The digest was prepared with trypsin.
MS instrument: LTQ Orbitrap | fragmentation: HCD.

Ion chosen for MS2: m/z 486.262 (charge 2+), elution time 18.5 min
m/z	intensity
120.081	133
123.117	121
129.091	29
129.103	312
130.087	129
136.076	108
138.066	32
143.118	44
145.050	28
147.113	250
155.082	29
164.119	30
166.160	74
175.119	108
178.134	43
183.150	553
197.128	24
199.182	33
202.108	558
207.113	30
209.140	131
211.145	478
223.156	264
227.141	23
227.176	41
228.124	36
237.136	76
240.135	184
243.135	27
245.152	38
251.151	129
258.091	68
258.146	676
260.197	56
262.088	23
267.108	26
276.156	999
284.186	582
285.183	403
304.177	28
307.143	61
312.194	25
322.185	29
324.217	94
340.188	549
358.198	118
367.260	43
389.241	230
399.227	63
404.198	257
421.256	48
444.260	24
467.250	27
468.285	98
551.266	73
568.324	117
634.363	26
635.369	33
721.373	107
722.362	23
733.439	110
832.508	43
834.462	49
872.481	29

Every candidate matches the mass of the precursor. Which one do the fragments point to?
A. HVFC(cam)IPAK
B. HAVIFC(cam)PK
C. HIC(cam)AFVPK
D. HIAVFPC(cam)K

D

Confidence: 99%
Peak labels: 120.081 Imm-F; 129.103 y1-H2O+; 130.087 y1-NH3+; 147.113 y1+; 223.156 a2+; 251.151 b2+; 304.177 b3-H2O+; 307.143 y2+; 322.185 b3+; 404.198 y3+; 421.256 b4+; 551.266 y4+; 568.324 b5+; 721.373 y6+; 834.462 y7+